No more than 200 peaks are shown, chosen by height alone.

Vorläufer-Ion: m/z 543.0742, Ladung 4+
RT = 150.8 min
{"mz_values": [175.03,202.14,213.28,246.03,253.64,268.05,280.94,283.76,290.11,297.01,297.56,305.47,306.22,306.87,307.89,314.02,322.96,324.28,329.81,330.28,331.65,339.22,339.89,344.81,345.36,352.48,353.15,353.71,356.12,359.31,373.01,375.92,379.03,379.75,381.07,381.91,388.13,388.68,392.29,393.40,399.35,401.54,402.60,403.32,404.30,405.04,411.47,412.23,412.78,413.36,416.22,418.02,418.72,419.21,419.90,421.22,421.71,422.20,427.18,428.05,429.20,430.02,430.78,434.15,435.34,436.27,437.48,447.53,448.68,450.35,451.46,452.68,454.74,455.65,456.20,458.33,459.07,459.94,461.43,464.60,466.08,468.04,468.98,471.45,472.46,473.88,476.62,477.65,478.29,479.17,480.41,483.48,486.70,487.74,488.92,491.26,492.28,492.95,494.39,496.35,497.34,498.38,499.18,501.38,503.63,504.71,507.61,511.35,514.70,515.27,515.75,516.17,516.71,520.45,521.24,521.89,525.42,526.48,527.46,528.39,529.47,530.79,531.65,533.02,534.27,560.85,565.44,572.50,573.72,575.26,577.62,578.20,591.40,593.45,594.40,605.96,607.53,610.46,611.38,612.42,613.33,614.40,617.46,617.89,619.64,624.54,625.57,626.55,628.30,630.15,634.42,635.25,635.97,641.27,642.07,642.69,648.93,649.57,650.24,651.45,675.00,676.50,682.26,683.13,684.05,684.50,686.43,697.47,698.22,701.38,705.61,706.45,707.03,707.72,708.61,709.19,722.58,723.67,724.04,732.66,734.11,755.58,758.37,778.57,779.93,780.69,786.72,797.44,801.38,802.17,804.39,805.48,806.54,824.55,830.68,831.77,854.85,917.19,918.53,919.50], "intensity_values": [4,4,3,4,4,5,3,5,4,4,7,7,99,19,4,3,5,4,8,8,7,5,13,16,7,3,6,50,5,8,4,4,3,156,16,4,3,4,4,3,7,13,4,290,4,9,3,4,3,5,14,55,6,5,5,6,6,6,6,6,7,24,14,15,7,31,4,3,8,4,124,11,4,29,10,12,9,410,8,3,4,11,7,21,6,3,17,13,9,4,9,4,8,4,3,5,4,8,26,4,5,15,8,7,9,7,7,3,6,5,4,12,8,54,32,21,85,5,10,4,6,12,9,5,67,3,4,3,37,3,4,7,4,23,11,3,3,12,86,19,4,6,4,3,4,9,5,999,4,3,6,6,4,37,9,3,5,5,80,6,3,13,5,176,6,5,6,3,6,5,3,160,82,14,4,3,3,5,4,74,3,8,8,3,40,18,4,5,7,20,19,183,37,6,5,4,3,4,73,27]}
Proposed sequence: [TMTpro]-SAGWVIPIGLLFC[Carbamidomethyl]K[TMTpro] - very strong
PTMs: a TMTpro tag on the N-terminus, carbamidomethylation on C13 and a TMTpro tag on K14 | Molecular formula: C91[13C]14H167N19[15N]4O23S | Theoretical neutral mass: 2168.2677 Da | Precursor error: -0.0 ppm | Bonds covered: 8 of 13 | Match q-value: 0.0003 | Measured neutral mass: 2168.268 Da | Residues whose order the peaks leave open: S1-G3, P7-L10
Ion assignments:
mz,ion
306.22,y2^2+
379.75,y3^2+
403.32,b5^2+
436.27,y4^2+
451.46,y1
459.94,b6^2+
520.45,b3
611.38,y2
612.42,y2 isotope
626.55,y8^2+
650.24,b10^2+
683.13,y9^2+
706.45,b4
732.66,y10^2+
779.93,b12^2+
805.48,b5
806.54,b5 isotope
918.53,b6
919.50,b6 isotope

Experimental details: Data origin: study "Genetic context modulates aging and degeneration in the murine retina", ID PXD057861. Source species: Mus musculus. Sample conditions: material: retina; mixed conditions: nine mouse strains at 4, 12 and 18 months, both sexes, plus pooled carrier channel. The protein sample was treated with trypsin for digestion. Instrument used: Orbitrap Eclipse. Fragmentation used: CID. Expect fragment mass errors of up to 0.5 m/z.